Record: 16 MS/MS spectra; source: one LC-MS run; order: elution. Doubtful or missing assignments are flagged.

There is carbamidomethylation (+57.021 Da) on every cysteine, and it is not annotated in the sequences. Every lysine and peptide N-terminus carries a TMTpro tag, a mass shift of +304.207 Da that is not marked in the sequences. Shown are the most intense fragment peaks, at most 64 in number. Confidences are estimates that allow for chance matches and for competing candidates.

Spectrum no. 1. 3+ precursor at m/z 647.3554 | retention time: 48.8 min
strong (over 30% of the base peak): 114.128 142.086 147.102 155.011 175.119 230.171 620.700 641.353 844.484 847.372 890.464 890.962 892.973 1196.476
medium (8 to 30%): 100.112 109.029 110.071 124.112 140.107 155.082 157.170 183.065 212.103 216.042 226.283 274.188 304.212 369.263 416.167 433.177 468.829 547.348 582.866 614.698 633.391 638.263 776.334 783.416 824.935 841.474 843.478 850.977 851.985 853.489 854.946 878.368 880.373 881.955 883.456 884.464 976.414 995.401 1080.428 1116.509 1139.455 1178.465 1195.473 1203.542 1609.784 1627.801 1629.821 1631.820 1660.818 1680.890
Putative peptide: KNLEATY[Phospho]GTVR
Match probability: 0.99
Could also be: -
Elemental formula: C70[13C]14H141N18[15N]4O27P
Bond coverage: 8 of 10
From protein: Ankyrin repeat domain-containing protein 26 (ANKRD26, Q9UPS8)
Species: Homo sapiens
Matched peaks: [(175.119, "y1"), (216.042, "immonium Y(ph)"), (274.188, "y2"), (369.263, "b1(2+)"), (547.348, "b4(2+)"), (582.866, "b5(2+)"), (614.698, "precursor-H3PO4(3+)"), (633.391, "b6(2+)"), (641.353, "precursor-H2O(3+)"), (776.334, "y6"), (783.416, "b8(2+)"), (824.935, "b9-H2O(2+)"), (847.372, "y7"), (976.414, "y8"), (1203.542, "y10")]

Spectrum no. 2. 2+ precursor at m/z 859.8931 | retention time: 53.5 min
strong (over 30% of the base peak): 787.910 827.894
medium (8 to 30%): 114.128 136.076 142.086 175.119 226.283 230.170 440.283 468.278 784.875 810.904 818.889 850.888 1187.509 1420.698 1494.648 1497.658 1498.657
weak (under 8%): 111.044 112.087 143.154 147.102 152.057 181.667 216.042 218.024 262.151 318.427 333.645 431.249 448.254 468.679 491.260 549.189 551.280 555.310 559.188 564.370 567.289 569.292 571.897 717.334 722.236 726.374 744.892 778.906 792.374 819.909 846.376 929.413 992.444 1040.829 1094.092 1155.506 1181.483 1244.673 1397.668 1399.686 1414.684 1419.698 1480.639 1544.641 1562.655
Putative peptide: YSGNM[Oxidation]EY[Phospho]VISR
Match probability: 0.99
Could also be: -
Elemental formula: C65[13C]7H113N16[15N]2O26PS
Bond coverage: 7 of 10
From protein: Serine/threonine-protein kinase LATS1 (LATS1, O95835)
Species: Homo sapiens
Matched peaks: [(112.087, "immonium R-NH3"), (136.076, "immonium Y"), (175.119, "y1"), (216.042, "immonium Y(ph)"), (262.151, "y2"), (440.283, "a1"), (468.278, "b1"), (555.310, "b2"), (717.334, "y5"), (726.374, "b4"), (810.904, "precursor-H3PO4(2+)"), (827.894, "precursor-CH4SO(2+)"), (846.376, "y6"), (850.888, "precursor-H2O(2+)"), (929.413, "y7-CH4SO"), (1181.483, "b7-CH4SO"), (1187.509, "y10-CH4SO")]

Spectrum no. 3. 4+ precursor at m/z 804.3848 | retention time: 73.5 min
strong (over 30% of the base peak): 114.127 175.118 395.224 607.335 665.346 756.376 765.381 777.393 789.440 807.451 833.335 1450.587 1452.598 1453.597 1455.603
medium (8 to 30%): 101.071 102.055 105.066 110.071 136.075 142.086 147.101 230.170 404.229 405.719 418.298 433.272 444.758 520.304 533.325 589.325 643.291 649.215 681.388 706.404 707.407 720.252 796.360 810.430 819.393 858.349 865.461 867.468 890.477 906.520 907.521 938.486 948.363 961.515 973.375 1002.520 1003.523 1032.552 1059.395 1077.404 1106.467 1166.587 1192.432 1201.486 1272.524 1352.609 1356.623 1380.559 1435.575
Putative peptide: QSSVTVVSQYDNLEDY[Phospho]HSLPQHQR
Match probability: 0.60
Could also be: QSSVTVVSQY[Phospho]DNLEDYHSLPQHQR, 0.30
These differ only in where the modification sits.
From protein: Rho GTPase-activating protein 32 (ARHGAP32, A7KAX9)
Species: Homo sapiens
Matched peaks (best match): [(101.071, "immonium Q"), (102.055, "immonium E"), (110.071, "immonium H"), (136.075, "immonium Y"), (175.118, "y1"), (433.272, "b1"), (520.304, "b2"), (589.325, "b3-H2O"), (607.335, "b3"), (665.346, "y5"), (706.404, "b4"), (789.440, "b5-H2O"), (807.451, "b5"), (865.461, "y7"), (906.520, "b6"), (1002.520, "y8")]

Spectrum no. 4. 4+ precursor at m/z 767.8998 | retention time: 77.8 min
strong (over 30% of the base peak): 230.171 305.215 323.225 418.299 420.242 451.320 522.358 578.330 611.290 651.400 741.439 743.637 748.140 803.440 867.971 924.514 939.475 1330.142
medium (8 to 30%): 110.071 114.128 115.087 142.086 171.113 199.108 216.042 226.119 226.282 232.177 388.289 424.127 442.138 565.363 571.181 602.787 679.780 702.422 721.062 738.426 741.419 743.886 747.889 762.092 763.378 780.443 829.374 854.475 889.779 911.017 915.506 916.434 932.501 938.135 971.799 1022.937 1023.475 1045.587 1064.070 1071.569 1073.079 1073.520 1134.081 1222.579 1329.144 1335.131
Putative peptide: LCPQPSKGEELPTY[Phospho]EEAK
Match probability: 0.99
Could also be: -
Elemental formula: C114[13C]21H218N25[15N]6O44PS
Bond coverage: 10 of 17
From protein: Angiomotin-like protein 2 (AMOTL2, Q9Y2J4)
Species: Homo sapiens
Matched peaks: [(216.042, "immonium Y(ph)"), (305.215, "cleaved tag"), (418.299, "b1"), (424.127, "PTY[Phospho]-H2O internal"), (442.138, "PTY[Phospho] internal"), (451.320, "y1"), (522.358, "y2"), (571.181, "PTY[Phospho]E internal"), (578.330, "b2"), (611.290, "y7(2+)"), (651.400, "y3"), (780.443, "y4"), (803.440, "b4"), (867.971, "b10(2+)"), (915.506, "b11-H2O(2+)"), (924.514, "b11(2+)"), (932.501, "PSKGEE internal"), (1023.475, "y5")]

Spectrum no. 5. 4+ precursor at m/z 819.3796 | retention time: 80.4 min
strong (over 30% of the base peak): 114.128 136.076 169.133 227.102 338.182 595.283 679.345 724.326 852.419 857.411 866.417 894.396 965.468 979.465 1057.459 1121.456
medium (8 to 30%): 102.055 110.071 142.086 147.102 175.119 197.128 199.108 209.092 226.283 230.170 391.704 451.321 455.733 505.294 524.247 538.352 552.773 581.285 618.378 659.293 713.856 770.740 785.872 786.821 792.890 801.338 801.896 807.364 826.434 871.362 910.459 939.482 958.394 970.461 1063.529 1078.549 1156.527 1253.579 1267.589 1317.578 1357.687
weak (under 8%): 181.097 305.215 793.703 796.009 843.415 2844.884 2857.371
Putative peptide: AELSY[Phospho]RGPVSGTEPEPVYSM[Oxidation]EAADYR
Match probability: 0.99
Could also be: -
Elemental formula: C133[13C]7H214N33[15N]2O51PS
Bond coverage: 16 of 25
From protein: Src substrate cortactin (CTTN, Q14247)
Species: Homo sapiens
Matched peaks: [(102.055, "immonium E"), (136.076, "immonium Y"), (169.133, "PV-CO internal"), (175.119, "y1"), (197.128, "PV internal"), (199.108, "EP-CO internal"), (209.092, "EP-H2O internal"), (227.102, "EP internal"), (305.215, "cleaved tag"), (338.182, "y2"), (505.294, "b2"), (524.247, "y4"), (552.773, "b6(2+)"), (581.285, "b7(2+)"), (595.283, "y5"), (618.378, "b3"), (659.293, "y11(2+)"), (679.345, "b9(2+)"), (713.856, "b10-H2O(2+)"), (724.326, "y6"), (792.890, "b12-H2O(2+)"), (801.896, "b12(2+)"), (807.364, "y7-CH4SO"), (857.411, "b13-H2O(2+)"), (866.417, "b13(2+)"), (871.362, "y7"), (894.396, "y8-CH4SO"), (958.394, "y8"), (970.461, "b15-H2O(2+)"), (979.465, "b15(2+)"), (1057.459, "y9-CH4SO"), (1121.456, "y9"), (1156.527, "y10-CH4SO"), (1253.579, "y11-CH4SO"), (1267.589, "b20-NH3(2+)"), (1317.578, "y11"), (1357.687, "b9")]

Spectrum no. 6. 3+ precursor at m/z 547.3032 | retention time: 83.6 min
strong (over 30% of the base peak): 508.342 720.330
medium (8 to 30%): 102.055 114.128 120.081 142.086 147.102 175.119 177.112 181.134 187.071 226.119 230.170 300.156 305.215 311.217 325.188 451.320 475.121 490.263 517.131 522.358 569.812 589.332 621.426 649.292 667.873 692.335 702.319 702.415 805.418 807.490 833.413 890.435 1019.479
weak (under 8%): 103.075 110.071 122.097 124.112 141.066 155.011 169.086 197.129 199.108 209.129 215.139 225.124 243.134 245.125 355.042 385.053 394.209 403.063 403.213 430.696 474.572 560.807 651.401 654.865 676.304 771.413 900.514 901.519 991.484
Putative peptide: Y[Phospho]TAIGELGK
Match probability: 0.99
Could also be: -
Elemental formula: C59[13C]14H121N12[15N]4O23P
Bond coverage: 7 of 8
From protein: Pseudouridylate synthase TRUB1 (TRUB1, Q8WWH5)
Species: Homo sapiens
Matched peaks: [(102.055, "immonium E"), (187.071, "GE internal"), (215.139, "EL-CO internal"), (225.124, "EL-H2O internal"), (243.134, "EL internal"), (300.156, "IGE internal"), (305.215, "cleaved tag"), (311.217, "y3(2+)"), (451.320, "y1"), (508.342, "y2"), (621.426, "y3"), (649.292, "b2"), (692.335, "a3"), (702.319, "b3-H2O"), (720.330, "b3"), (805.418, "a4"), (807.490, "y5"), (833.413, "b4"), (890.435, "b5"), (991.484, "a6"), (1019.479, "b6")]

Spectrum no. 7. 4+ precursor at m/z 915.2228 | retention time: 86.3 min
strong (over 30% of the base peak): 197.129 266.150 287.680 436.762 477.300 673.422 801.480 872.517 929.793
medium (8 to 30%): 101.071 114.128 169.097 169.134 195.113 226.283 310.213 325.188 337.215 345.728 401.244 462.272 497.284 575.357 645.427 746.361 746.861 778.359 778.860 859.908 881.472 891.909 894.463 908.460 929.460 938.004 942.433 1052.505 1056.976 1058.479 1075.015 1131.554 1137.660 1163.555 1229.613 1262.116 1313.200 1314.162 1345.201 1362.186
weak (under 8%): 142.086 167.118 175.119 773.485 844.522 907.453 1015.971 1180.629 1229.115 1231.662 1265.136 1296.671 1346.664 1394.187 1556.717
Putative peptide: TAPVQAPPAPVIVTETPEPAM[Oxidation]TSGVY[Phospho]RPPGAR
Match probability: 0.90
Could also be: -
Elemental formula: C153[13C]7H259N40[15N]2O51PS
Bond coverage: 10 of 31
From protein: Protein CDV3 homolog (CDV3, Q9UKY7)
Species: Homo sapiens
Matched peaks: [(101.071, "immonium Q"), (175.119, "y1"), (266.150, "APP internal"), (310.213, "PVI internal"), (325.188, "PVQ internal"), (462.272, "PPAPV internal"), (477.300, "b2"), (497.284, "y5"), (575.357, "PPAPVI internal"), (645.427, "a4"), (673.422, "b4"), (746.361, "y14-CH4SO(2+)"), (746.861, "y14-CH4SO(2+) isotope"), (773.485, "a5"), (778.359, "y14(2+)"), (778.860, "y14(2+) isotope"), (801.480, "b5"), (844.522, "a6"), (872.517, "b6"), (929.460, "y26(3+)"), (1052.505, "y9"), (1056.976, "y19(2+)"), (1137.660, "b9")]

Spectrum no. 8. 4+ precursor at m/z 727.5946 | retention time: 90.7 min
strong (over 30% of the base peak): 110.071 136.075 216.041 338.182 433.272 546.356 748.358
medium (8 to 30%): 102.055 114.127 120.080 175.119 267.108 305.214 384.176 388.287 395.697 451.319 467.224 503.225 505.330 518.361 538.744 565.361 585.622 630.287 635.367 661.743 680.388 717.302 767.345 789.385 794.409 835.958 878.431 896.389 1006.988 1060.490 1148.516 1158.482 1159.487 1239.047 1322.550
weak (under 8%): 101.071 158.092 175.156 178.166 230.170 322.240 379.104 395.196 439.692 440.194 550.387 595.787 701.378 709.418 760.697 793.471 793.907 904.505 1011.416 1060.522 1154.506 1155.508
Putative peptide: QIY[Phospho]YSDKYFDEHYEYR
Match probability: 0.85
Could also be: QIYY[Phospho]SDKYFDEHYEYR, 0.15
These differ only in where the modification sits.
Elemental formula: C120[13C]14H186N25[15N]4O41P
Bond coverage: 13 of 15
From protein: Cyclin-dependent kinases regulatory subunit 2 (CKS2, P33552)
Species: Homo sapiens
Matched peaks (best match): [(101.071, "immonium Q"), (102.055, "immonium E"), (110.071, "immonium H"), (120.080, "immonium F"), (136.075, "immonium Y"), (158.092, "y1-NH3"), (175.119, "y1"), (216.041, "immonium Y(ph)"), (267.108, "EH internal"), (305.214, "cleaved tag"), (338.182, "y2"), (384.176, "y5(2+)"), (433.272, "b1"), (439.692, "y6-H2O(2+)"), (440.194, "y6-H2O(2+) isotope"), (467.224, "y3"), (518.361, "a2"), (546.356, "b2"), (630.287, "y4"), (635.367, "SDK internal"), (767.345, "y5"), (789.385, "b3"), (793.907, "b7(2+)"), (896.389, "y6"), (1011.416, "y7"), (1154.506, "b6"), (1155.508, "b6 isotope"), (1158.482, "y8")]

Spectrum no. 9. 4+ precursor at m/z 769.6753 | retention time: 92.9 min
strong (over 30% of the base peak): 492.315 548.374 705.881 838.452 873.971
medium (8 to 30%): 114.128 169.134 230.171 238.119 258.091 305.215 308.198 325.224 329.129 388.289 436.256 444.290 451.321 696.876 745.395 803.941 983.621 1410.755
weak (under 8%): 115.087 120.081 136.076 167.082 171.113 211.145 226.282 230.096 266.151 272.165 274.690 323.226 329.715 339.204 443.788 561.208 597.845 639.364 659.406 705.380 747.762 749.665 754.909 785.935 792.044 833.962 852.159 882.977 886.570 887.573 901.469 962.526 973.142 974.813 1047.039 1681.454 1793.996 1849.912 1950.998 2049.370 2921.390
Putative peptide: KTY[Phospho]ITDPVSAPCAPPLQPK
Match probability: 0.90
Could also be: -
Elemental formula: C118[13C]21H227N26[15N]6O40PS
Bond coverage: 8 of 18
From protein: Lipoma-preferred partner (LPP, Q93052)
Species: Homo sapiens
Matched peaks: [(136.076, "immonium Y"), (211.145, "PL internal"), (230.096, "PC-CO internal"), (258.091, "PC internal"), (266.151, "APP internal"), (274.690, "y2(2+)"), (305.215, "cleaved tag"), (308.198, "PPL internal"), (329.129, "APC internal"), (339.204, "PLQ internal"), (436.256, "PPLQ internal"), (443.788, "y5(2+)"), (451.321, "y1"), (492.315, "y6(2+)"), (548.374, "y2"), (597.845, "b4(2+)"), (639.364, "b5-H2O(2+)"), (659.406, "y3-NH3"), (696.876, "b6-H2O(2+)"), (705.881, "b6(2+)"), (803.941, "b8(2+)"), (838.452, "b9-H2O(2+)"), (873.971, "b10-H2O(2+)"), (882.977, "b10(2+)"), (886.570, "y5"), (983.621, "y6"), (1047.039, "b13(2+)"), (1410.755, "b6")]

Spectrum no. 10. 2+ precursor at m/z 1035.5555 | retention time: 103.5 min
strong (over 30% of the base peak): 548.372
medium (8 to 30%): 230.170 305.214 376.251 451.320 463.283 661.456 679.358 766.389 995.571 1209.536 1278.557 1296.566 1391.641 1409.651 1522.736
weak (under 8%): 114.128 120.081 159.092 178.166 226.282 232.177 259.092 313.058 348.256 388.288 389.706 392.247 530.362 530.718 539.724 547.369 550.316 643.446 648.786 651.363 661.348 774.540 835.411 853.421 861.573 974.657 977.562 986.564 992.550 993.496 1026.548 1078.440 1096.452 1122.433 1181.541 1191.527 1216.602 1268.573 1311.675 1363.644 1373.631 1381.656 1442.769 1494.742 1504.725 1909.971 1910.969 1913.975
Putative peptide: ASSESSY[Phospho]LSILPK
Match probability: 0.99
Could also be: -
Elemental formula: C77[13C]14H151N16[15N]4O31P
Bond coverage: 12 of 12
From protein: Pleckstrin homology-like domain family B member 2 (PHLDB2, Q86SQ0)
Species: Homo sapiens
Matched peaks: [(305.214, "cleaved tag"), (348.256, "a1"), (376.251, "b1"), (451.320, "y1"), (463.283, "b2"), (530.362, "y2-H2O"), (548.372, "y2"), (550.316, "b3"), (643.446, "y3-H2O"), (651.363, "a4"), (661.348, "b4-H2O"), (661.456, "y3"), (679.358, "b4"), (766.389, "b5"), (774.540, "y4"), (835.411, "b6-H2O"), (853.421, "b6"), (861.573, "y5"), (974.657, "y6"), (986.564, "precursor-H3PO4(2+)"), (1026.548, "precursor-H2O(2+)"), (1078.440, "b7-H2O"), (1096.452, "b7"), (1181.541, "a8"), (1191.527, "b8-H2O"), (1209.536, "b8"), (1268.573, "a9"), (1278.557, "b9-H2O"), (1296.566, "b9"), (1381.656, "a10"), (1391.641, "b10-H2O"), (1409.651, "b10"), (1494.742, "a11"), (1504.725, "b11-H2O"), (1522.736, "b11")]

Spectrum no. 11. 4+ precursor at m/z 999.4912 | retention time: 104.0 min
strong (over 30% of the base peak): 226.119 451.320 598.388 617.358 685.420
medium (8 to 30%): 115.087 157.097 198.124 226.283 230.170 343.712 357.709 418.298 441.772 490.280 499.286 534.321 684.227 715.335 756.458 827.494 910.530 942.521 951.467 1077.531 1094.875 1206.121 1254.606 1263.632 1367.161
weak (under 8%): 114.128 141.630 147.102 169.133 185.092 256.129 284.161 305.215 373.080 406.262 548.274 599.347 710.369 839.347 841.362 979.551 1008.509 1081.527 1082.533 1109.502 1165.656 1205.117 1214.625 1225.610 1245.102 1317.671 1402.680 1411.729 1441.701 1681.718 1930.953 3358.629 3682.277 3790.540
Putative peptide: TQT[Phospho]PPVSPAPQPTEERLPSS[Phospho]PVYEDAASFK
Match probability: 0.55
Could also be: TQT[Phospho]PPVSPAPQPTEERLPS[Phospho]SPVYEDAASFK, 0.15; TQT[Phospho]PPVSPAPQPT[Phospho]EERLPSSPVYEDAASFK, 0.10; TQT[Phospho]PPVSPAPQPTEERLPSSPVY[Phospho]EDAASFK, 0.05
These differ only in where the modification sits.
From protein: Src substrate cortactin (CTTN, Q14247)
Species: Homo sapiens
Matched peaks (best match): [(157.097, "SP-CO internal"), (185.092, "SP internal"), (198.124, "PQ-CO internal"), (226.119, "PQ internal"), (256.129, "SPA internal"), (284.161, "PVS internal"), (305.215, "cleaved tag"), (406.262, "b1"), (451.320, "y1"), (534.321, "b2"), (598.388, "y2"), (617.358, "b3-H3PO4"), (685.420, "y3"), (715.335, "b3"), (756.458, "y4"), (827.494, "y5"), (910.530, "b6-H3PO4"), (942.521, "y6"), (1008.509, "b6"), (1077.531, "b7-H2O"), (1081.527, "y16-H2O(2+)"), (1165.656, "b9-H3PO4"), (1205.117, "y19-H3PO4(2+)"), (1245.102, "y19-H2O(2+)"), (1263.632, "b9"), (1317.671, "y21-H3PO4(2+)"), (1441.701, "y23-H2O(2+)")]

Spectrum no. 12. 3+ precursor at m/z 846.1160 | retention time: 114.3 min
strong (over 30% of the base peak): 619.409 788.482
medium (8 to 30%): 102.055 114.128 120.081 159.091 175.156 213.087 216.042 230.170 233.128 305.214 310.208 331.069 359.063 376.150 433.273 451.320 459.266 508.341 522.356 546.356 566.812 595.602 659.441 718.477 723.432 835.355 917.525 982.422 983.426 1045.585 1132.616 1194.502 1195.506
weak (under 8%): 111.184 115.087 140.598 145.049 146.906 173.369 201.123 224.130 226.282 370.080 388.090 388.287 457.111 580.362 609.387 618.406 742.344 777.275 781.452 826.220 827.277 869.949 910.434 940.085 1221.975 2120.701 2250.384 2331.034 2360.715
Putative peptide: QIIEEQSGSY[Phospho]IWVPAK
Match probability: 0.90
Could also be: QIIEEQSGS[Phospho]YIWVPAK, 0.10
These differ only in where the modification sits.
Elemental formula: C101[13C]14H181N22[15N]4O35P
Bond coverage: 11 of 15
From protein: Disks large homolog 1 (DLG1, Q12959)
Species: Homo sapiens
Matched peaks (best match): [(102.055, "immonium E"), (159.091, "immonium W"), (216.042, "immonium Y(ph)"), (305.214, "cleaved tag"), (310.208, "y3(2+)"), (331.069, "SY[Phospho] internal"), (370.080, "GSY[Phospho]-H2O internal"), (388.090, "GSY[Phospho] internal"), (433.273, "b1"), (451.320, "y1"), (522.356, "y2"), (546.356, "b2"), (619.409, "y3"), (659.441, "b3"), (718.477, "y4"), (788.482, "b4"), (917.525, "b5"), (1045.585, "b6"), (1132.616, "b7")]

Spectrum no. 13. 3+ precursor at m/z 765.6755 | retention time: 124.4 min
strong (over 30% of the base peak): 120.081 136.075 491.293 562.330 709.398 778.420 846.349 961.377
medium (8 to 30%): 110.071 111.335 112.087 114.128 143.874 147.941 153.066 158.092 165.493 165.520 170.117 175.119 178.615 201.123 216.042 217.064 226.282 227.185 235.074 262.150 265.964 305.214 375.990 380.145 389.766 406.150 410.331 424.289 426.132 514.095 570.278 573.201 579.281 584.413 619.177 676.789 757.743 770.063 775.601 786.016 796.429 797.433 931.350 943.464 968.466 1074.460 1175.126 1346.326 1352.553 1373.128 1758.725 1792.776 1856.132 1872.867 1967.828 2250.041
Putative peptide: WAFSM[Oxidation]YDLDGNGY[Phospho]ISR
Match probability: 0.99
Could also be: -
Elemental formula: C94[13C]7H145N22[15N]2O33PS
Bond coverage: 10 of 15
Matched peaks: [(112.087, "immonium R-NH3"), (120.081, "immonium F"), (136.075, "immonium Y"), (158.092, "y1-NH3"), (175.119, "y1"), (201.123, "IS internal"), (216.042, "immonium Y(ph)"), (217.064, "SM[Oxidation]-H2O internal"), (235.074, "SM[Oxidation] internal"), (262.150, "y2"), (305.214, "cleaved tag"), (426.132, "M[Oxidation]YD internal"), (491.293, "b1"), (562.330, "b2"), (709.398, "b3"), (778.420, "b4-H2O"), (796.429, "b4"), (846.349, "y7"), (943.464, "b5"), (961.377, "y8"), (1074.460, "y9"), (1352.553, "y11")]

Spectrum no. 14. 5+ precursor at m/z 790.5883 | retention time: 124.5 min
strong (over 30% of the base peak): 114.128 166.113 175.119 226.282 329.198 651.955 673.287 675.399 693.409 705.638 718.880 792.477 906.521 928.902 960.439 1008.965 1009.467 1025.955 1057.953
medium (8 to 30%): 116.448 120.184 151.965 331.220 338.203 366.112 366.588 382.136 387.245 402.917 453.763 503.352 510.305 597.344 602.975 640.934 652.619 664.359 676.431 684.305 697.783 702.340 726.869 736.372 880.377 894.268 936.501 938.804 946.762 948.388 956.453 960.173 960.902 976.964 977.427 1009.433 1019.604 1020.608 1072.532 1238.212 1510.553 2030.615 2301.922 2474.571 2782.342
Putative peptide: SISTVNLSENSSVVIPPPDY[Phospho]LECLSM[Oxidation]GAAADRR
Match probability: 0.65
Could also be: SISTVNLSENSSVVIPPPDYLECLS[Phospho]M[Oxidation]GAAADRR, 0.25
These differ only in where the modification sits.
From protein: BAR/IMD domain-containing adapter protein 2-like 1 (BAIAP2L1, Q9UHR4)
Species: Homo sapiens
Matched peaks (best match): [(166.113, "y2(2+)"), (175.119, "y1"), (331.220, "y2"), (640.934, "y16(3+)"), (673.287, "y17(3+)"), (675.399, "b4-H2O"), (693.409, "b4"), (705.638, "y18(3+)"), (792.477, "b5"), (906.521, "b6"), (928.902, "y16-CH4SO(2+)"), (960.902, "y16(2+)"), (977.427, "y17-CH4SO(2+)"), (1009.433, "y17(2+)"), (1019.604, "b7"), (1020.608, "b7 isotope"), (1025.955, "y18-CH4SO(2+)"), (1057.953, "y18(2+)")]

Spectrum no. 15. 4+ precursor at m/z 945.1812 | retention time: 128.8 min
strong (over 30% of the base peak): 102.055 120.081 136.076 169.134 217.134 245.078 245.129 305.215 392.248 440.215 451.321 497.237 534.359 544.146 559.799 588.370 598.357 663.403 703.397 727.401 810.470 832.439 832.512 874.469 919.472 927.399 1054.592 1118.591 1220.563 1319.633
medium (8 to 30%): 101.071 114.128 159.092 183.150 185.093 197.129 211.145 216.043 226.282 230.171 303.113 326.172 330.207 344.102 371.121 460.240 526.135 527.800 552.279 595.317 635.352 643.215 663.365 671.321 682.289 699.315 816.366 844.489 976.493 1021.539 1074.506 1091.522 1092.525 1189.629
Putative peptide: SPVDESGDEVQY[Phospho]GDVPVENGMAPFFEM[Oxidation]K
Match probability: 0.99
Could also be: -
Elemental formula: C150[13C]14H248N33[15N]4O58PS2
Bond coverage: 16 of 27
From protein: Palladin (PALLD, Q8WX93)
Species: Homo sapiens
Matched peaks: [(101.071, "immonium Q"), (102.055, "immonium E"), (120.081, "immonium F"), (136.076, "immonium Y"), (169.134, "PV-CO internal"), (197.129, "PV internal"), (216.043, "immonium Y(ph)"), (217.134, "PF-CO internal"), (245.078, "DE internal"), (245.129, "PF internal"), (303.113, "NGM internal"), (305.215, "cleaved tag"), (326.172, "PVE internal"), (392.248, "b1"), (440.215, "PVEN internal"), (451.321, "y1"), (497.237, "PVENG internal"), (527.800, "y6-CH4SO(2+)"), (534.359, "y2-CH4SO"), (544.146, "QY[Phospho]GD internal"), (559.799, "y6(2+)"), (588.370, "b3"), (595.317, "y7(2+)"), (598.357, "y2"), (663.403, "y3-CH4SO"), (703.397, "b4"), (727.401, "y3"), (810.470, "y4-CH4SO"), (832.439, "b5"), (874.469, "y4"), (919.472, "b6"), (976.493, "b7"), (1021.539, "y5"), (1054.592, "y6-CH4SO"), (1091.522, "b8"), (1092.525, "b8 isotope"), (1118.591, "y6"), (1189.629, "y7"), (1220.563, "b9"), (1319.633, "b10")]

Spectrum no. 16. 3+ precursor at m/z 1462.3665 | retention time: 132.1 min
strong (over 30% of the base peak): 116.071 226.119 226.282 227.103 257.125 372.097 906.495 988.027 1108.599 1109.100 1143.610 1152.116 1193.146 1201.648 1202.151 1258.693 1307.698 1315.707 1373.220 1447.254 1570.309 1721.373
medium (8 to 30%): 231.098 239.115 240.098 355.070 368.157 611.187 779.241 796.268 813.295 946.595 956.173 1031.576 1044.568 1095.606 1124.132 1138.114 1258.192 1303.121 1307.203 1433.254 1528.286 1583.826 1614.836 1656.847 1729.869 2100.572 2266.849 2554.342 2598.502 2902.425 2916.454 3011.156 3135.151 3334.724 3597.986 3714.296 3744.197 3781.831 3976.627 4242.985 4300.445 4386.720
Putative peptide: EKAEERPTFDYLQSVLDDFYTATEGQY[Phospho]QQQP
Match probability: 0.75
Could also be: EKAEERPTFDYLQSVLDDFY[Phospho]TATEGQYQQQP, 0.05
These differ only in where the modification sits.
From protein: Tyrosine-protein kinase Lyn (LYN, P07948)
Species: Homo sapiens
Matched peaks (best match): [(116.071, "y1"), (226.119, "y2-H2O"), (227.103, "y2-NH3"), (906.495, "b10(2+)"), (988.027, "b11(2+)"), (1044.568, "b12(2+)"), (1108.599, "b13(2+)"), (1109.100, "b13(2+) isotope"), (1143.610, "b14-NH3(2+)"), (1152.116, "b14(2+)"), (1193.146, "b15-NH3(2+)"), (1201.648, "b15(2+)"), (1202.151, "b15(2+) isotope"), (1258.192, "b16(2+)"), (1258.693, "b16(2+) isotope"), (1307.203, "b17-NH3(2+)"), (1307.698, "b17-NH3(2+) isotope"), (1315.707, "b17(2+)"), (1373.220, "b18(2+)"), (1528.286, "b20(2+)"), (1570.309, "b21-NH3(2+)")]

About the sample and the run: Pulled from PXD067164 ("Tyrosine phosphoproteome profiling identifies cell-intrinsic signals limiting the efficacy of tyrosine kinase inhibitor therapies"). Sample from Homo sapiens. Experimental condition: material: cultured cancer cells; medium: RPMI-1640 with 10% FBS; extract: phosphotyrosine peptide immunoprecipitation then Fe-NTA enrichment. The protease here was trypsin. Data were collected with HCD fragmentation on Orbitrap Exploris 480.